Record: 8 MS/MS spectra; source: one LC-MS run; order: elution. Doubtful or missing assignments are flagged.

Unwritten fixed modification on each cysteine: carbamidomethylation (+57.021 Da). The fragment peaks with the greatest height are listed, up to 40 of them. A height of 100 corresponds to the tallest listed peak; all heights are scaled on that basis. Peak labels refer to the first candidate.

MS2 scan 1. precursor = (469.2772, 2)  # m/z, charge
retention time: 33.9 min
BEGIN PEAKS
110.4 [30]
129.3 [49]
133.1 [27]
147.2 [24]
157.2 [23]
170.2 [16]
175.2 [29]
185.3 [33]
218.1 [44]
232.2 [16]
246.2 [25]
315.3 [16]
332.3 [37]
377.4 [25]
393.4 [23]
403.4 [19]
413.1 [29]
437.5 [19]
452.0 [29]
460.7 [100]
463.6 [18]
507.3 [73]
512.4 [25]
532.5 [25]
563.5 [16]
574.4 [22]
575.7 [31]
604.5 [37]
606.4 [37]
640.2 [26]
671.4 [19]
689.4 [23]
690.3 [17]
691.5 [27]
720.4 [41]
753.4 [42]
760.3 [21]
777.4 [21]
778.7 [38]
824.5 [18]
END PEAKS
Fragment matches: immonium H = 110.4, y1-H2O = 129.3, y1 = 147.2, a2 = 157.2, b2 = 185.3, y6²⁺ = 377.4, y7²⁺ = 413.1, parent-H2O²⁺ = 460.7, y4 = 512.4, b5 = 563.5, y5 = 640.2, y6 = 753.4, y7 = 824.5
Rank 1: IAIQHLDK (confidence 85%); alternatively anything else (confidence 15%)
Molecular formula: C42H72N12O12
Bonds covered: 6 of 7
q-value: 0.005

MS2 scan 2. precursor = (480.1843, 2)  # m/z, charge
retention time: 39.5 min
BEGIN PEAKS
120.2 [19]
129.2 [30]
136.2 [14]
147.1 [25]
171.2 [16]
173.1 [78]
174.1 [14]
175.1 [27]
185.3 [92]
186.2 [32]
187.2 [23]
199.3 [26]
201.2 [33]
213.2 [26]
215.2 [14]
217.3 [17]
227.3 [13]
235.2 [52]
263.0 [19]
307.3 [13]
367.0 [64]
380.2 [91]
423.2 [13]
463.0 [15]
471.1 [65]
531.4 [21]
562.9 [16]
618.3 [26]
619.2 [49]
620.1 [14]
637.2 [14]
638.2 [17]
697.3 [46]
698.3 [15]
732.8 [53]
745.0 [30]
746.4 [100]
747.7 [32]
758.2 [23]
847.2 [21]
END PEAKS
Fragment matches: immonium F = 120.2, y1-H2O = 129.2, y1 = 147.1, a2 = 235.2, b2 = 263.0, y2 = 307.3, parent-H2O²⁺ = 471.1, y6 = 697.3, y6 iso1 = 698.3
Rank 1: DFSGDMCK (confidence 40%); alternatively anything else (confidence 60%)

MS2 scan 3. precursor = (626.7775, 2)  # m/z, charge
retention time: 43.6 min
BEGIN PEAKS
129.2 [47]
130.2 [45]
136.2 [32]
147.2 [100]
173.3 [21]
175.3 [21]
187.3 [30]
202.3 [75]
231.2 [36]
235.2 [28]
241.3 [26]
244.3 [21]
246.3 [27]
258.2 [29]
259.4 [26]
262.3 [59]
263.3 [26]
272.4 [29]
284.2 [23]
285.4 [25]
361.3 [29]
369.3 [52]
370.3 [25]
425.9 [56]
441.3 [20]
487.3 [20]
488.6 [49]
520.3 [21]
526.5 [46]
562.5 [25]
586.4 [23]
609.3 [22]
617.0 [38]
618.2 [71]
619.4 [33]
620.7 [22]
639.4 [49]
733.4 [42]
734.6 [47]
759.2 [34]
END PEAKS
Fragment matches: nothing assigned
Rank 1: no confident match

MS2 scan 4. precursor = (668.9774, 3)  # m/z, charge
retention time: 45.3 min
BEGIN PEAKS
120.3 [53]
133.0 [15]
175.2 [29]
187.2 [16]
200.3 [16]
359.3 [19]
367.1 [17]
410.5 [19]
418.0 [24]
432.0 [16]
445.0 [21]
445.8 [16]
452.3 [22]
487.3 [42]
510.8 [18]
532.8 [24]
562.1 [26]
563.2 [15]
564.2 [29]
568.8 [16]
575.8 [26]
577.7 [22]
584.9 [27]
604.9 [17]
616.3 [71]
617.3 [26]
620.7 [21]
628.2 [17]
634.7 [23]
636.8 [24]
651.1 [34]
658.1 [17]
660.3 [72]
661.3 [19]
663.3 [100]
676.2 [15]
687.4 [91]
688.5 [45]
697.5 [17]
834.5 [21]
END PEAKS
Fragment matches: immonium F = 120.3, y1 = 175.2, y3 = 359.3, y7²⁺ = 418.0, y4 = 487.3, y10-H2O²⁺ = 575.8, y10²⁺ = 584.9, y5 = 616.3, y5 iso1 = 617.3, y11²⁺ = 628.2, parent-H2O³⁺ = 663.3, y6 = 687.4, y6 iso1 = 688.5, y7 = 834.5
Rank 1: QGQEHIGSSCSFAEQALR (confidence 90%)
Molecular formula: C82H129N27O30S
Bonds covered: 8 of 17
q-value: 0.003

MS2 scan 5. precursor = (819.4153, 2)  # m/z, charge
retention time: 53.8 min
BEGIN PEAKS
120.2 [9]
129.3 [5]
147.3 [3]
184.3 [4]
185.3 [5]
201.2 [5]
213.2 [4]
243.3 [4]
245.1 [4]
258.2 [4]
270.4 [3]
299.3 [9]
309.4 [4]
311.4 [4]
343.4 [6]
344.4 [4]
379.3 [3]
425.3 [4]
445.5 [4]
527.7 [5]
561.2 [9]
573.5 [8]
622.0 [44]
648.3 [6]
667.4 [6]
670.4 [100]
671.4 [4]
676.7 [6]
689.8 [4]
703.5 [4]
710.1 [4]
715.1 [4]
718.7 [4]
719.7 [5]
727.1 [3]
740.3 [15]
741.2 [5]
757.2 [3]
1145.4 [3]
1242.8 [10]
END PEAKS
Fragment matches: b2 = 185.3, y2-NH3 = 245.1, b3 = 299.3, b4-NH3 = 379.3, y12²⁺ = 622.0, y13²⁺ = 670.4, b7-H2O = 703.5, y12 = 1242.8
Rank 1: LANPPPMVEGEGLASR (confidence 75%); alternatively anything else (confidence 25%)

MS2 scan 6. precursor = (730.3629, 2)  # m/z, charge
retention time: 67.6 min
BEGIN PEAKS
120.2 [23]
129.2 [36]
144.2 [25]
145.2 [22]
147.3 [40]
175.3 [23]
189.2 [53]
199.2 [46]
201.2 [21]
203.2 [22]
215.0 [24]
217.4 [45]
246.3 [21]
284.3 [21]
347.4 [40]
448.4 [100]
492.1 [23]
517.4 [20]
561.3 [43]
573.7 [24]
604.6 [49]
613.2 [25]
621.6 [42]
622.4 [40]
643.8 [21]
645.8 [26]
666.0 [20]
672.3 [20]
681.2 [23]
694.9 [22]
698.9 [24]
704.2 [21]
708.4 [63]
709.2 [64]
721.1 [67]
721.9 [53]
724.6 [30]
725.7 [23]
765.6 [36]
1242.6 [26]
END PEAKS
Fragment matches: nothing assigned
Rank 1: none found

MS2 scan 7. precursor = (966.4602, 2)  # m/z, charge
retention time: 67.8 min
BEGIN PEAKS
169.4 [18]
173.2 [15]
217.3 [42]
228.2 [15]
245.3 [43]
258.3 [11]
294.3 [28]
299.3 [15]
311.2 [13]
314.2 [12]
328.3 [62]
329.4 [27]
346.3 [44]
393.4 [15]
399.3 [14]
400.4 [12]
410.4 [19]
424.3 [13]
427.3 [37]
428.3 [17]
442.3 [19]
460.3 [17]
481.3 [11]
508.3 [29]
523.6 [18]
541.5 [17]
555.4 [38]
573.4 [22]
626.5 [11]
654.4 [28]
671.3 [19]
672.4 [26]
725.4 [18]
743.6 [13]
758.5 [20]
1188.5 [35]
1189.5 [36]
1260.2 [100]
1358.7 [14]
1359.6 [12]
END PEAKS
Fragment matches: nothing assigned
Rank 1: no reliable match

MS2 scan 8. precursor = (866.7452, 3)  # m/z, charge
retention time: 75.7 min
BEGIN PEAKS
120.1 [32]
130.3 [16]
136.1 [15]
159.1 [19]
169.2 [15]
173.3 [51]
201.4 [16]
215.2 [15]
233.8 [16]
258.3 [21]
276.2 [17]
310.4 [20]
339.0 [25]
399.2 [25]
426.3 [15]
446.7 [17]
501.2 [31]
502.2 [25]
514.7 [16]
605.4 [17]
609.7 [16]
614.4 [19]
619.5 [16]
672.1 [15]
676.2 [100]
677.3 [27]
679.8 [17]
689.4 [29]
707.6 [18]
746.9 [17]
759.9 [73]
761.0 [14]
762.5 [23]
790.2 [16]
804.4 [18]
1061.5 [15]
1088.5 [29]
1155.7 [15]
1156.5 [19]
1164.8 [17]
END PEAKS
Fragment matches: nothing assigned
Rank 1: no reliable match

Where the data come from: Source species: Mus musculus. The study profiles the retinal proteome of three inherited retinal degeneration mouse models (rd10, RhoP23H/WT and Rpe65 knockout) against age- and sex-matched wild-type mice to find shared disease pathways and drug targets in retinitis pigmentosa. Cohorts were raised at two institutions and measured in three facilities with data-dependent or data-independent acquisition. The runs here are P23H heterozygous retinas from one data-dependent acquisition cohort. Sample conditions: material: retina; genotype: RhoP23H/WT heterozygous; health: retinitis pigmentosa model (autosomal dominant). The proteins had been digested by trypsin. Acquisition details: instrument Orbitrap Fusion Lumos, fragmentation HCD. Expect fragment mass errors of up to 0.5 m/z.